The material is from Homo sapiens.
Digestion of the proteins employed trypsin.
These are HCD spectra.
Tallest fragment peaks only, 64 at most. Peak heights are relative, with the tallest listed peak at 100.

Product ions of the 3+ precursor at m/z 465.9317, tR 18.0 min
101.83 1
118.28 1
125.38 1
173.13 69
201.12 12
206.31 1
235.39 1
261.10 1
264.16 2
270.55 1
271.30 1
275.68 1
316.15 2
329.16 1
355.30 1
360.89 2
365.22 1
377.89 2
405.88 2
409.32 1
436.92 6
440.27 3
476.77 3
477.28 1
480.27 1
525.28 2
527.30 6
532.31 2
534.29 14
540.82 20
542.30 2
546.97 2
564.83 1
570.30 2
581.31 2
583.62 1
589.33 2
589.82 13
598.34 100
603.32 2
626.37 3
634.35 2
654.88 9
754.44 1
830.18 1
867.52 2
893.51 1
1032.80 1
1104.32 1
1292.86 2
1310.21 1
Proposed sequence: SLDGRLQVSHRK
Estimated probability: 0.99
Runners-up: -
Modified residues: none
Elemental formula: C58H102N22O18
Precursor mass error: -0.7 ppm
Share of listed intensity explained: 81%
Bond coverage: 8 of 11
Neutral mass: 1394.773 Da
Order not shown by the fragments: G4-R5, H10-K12
Explained peaks: 598.34 y10++, 173.13 a2, 540.82 y9++, 589.82 y10-NH3++, 201.12 b2, 654.88 y11++, 527.30 y4, 436.92 y11+++, 626.37 y5, 440.27 y3, 264.16 y4++, 360.89 y9+++, 867.52 y7, 589.33 y10-H2O++, 532.31 y9-NH3++, 316.15 b3, 754.44 y6, 480.27 internal VSHR, 329.16 internal DGR